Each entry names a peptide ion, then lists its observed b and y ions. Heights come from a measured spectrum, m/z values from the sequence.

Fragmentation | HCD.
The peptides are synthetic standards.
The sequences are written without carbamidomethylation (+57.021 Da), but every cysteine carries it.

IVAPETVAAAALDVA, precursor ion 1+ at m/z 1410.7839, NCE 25
994.56/999 "b11"; 923.52/957 "b10"; 1222.67/571 "b13"
1321.74/541 "b14"; 852.48/499 "b9"; 1107.64/418 "b12"
710.41/359 "b7"; 781.45/355 "b8"; 1127.59/259 "y12"
611.34/110 "b6"; 901.50/96 "y10"

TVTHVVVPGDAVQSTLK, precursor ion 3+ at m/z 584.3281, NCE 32
637.37/999 "b6"; 508.27/948 "y10++"; 147.11/933 "y1"
201.12/654 "b2"; 736.44/641 "b7"; 538.30/638 "b5"
918.49/538 "y9"; 576.34/449 "y5"; 675.40/421 "y6"
439.23/419 "b4"; 1015.54/289 "y10"; 861.47/250 "y8"
448.28/240 "y4"; 260.20/203 "y2"

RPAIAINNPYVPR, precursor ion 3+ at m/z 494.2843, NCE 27
631.36/999 "y5"; 316.18/691 "y5++"; 509.32/624 "b5"
622.40/429 "b6"; 736.45/425 "b7"; 534.30/320 "y4"
850.49/287 "b8"; 371.24/157 "y3"; 272.17/146 "y2"
425.75/139 "b8++"; 745.40/135 "y6"; 438.28/127 "b4"
368.73/73 "b7++"; 859.44/69 "y7"; 373.20/54 "y6++"
255.16/53 "b5++"; 311.71/43 "b6++"; 474.27/25 "b9++"
175.12/25 "y1"; 325.20/18 "b3"; 430.22/8 "y7++"
555.81/6 "b10++"; 1110.61/5 "b10"

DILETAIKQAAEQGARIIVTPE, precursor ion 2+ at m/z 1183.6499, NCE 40
229.12/999 "b2"; 245.11/632 "y2"; 342.20/583 "b3"
471.24/263 "b4"; 643.33/190 "b6"; 1283.68/158 "b12"
1283.70/158 "y12"; 572.29/155 "b5"; 1354.73/154 "y13"
1083.60/149 "b10"; 1083.62/149 "y10"; 346.16/115 "y3"
955.56/108 "y9"; 1212.66/88 "y11"; 1012.57/60 "b9"
1482.79/59 "y14"; 848.45/51 "b16++"; 827.50/49 "y7"
756.41/43 "b7"; 898.54/37 "y8"; 961.54/33 "b18++"
148.06/32 "y1"; 905.00/22 "b17++"; 1154.64/15 "b11"
677.87/10 "y13++"

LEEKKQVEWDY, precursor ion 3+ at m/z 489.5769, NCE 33
182.08/999 "y1"; 243.13/397 "b2"; 643.32/305 "b10++"
297.11/153 "y2"; 984.54/69 "b8"; 492.77/68 "b8++"
855.49/62 "b7"; 756.43/57 "b6"; 372.18/55 "b3"
585.81/48 "b9++"; 628.37/33 "b5"; 500.27/29 "b4"
378.72/24 "b6++"; 428.25/16 "b7++"

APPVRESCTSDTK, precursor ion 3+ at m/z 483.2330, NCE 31
640.30/999 "y11++"; 248.16/223 "y2"; 169.10/109 "b2"
688.83/75 "y12++"; 147.11/48 "y1"; 591.77/18 "y10++"
363.19/10 "y3"

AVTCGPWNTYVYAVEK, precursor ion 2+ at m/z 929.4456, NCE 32
609.32/999 "y5"; 1426.70/909 "y12"; 171.11/755 "b2"
1086.55/667 "y9"; 1369.68/654 "y11"; 972.50/628 "y8"
446.26/603 "y4"; 871.46/577 "y7"; 276.16/540 "y2"
708.39/486 "y6"; 375.22/474 "y3"; 685.34/433 "y11++"
272.16/333 "b3"; 147.11/257 "y1"; 1272.63/243 "y10"
1586.73/175 "y13"; 1687.78/125 "y14"; 713.85/119 "y12++"
489.21/89 "b5"; 793.87/68 "y13++"; 772.34/56 "b7"
844.39/56 "y14++"; 987.44/38 "b9"; 432.19/37 "b4"
1249.57/32 "b11"; 886.39/30 "b8"; 1150.50/29 "b10"
1412.63/14 "b12"; 586.27/10 "b6"

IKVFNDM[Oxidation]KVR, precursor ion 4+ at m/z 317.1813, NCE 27
175.12/999 "y1"; 275.16/613 "y4++"; 274.19/603 "y2"
463.23/512 "y7++"; 402.28/373 "y3"; 389.70/338 "y6++"
512.77/297 "y8++"; 384.88/293 "y9+++"; 778.39/157 "y6"
332.68/125 "y5++"

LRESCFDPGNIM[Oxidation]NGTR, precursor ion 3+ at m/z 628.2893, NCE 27
908.39/999 "b7"; 488.24/968 "y9++"; 594.27/387 "y5"
975.47/365 "y9"; 646.30/265 "b5"; 707.35/201 "y6"
447.23/162 "y4"; 878.41/157 "y8"; 454.70/149 "b7++"
793.37/147 "b6"; 821.39/135 "y7"; 588.76/105 "b10++"
1176.51/98 "b10"; 175.12/84 "y1"; 354.18/80 "y6++"
333.19/67 "y3"; 1062.47/61 "b9"; 323.65/50 "b5++"
545.75/49 "y10++"; 645.30/44 "b11++"; 486.27/42 "b4"
397.19/34 "b6++"; 531.74/32 "b9++"; 718.82/28 "b12++"
1090.49/23 "y10"; 276.17/22 "y2"; 411.20/21 "y7++"

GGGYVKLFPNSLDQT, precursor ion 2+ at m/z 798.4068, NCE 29
822.45/999 "b8"; 675.38/446 "b7"; 774.36/438 "y7"
434.20/252 "b5"; 335.14/219 "b4"; 1348.69/216 "b13"
248.12/193 "y2"; 1233.66/169 "b12"; 1120.58/165 "b11"
560.79/136 "b11++"; 363.15/105 "y3"; 1033.55/93 "b10"
921.43/86 "y8"; 562.30/79 "b6"; 1162.61/69 "y10"
517.28/45 "b10++"; 919.50/38 "b9"; 120.07/36 "y1"
460.26/33 "b9++"; 1261.68/32 "y11"; 674.85/28 "b13++"
563.27/26 "y5"; 476.24/26 "y4"; 172.07/23 "b3"
677.31/19 "y6"; 617.33/15 "b12++"; 738.88/13 "b14++"
115.05/11 "b2"

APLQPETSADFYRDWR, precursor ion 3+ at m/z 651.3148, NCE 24
771.85/999 "y12++"; 361.20/345 "y2"; 410.24/226 "b4"
796.37/219 "b14++"; 892.42/191 "y14++"; 835.88/135 "y13++"
169.10/86 "b2"; 282.18/59 "b3"; 471.73/53 "y6++"
723.33/25 "y11++"; 658.80/22 "y10++"; 608.28/18 "y9++"
1010.48/13 "b10"; 940.95/13 "y15++"; 636.34/11 "b6"
942.46/8 "y6"; 175.12/7 "y1"; 564.76/6 "y8++"
476.23/4 "y3"; 824.41/4 "b8"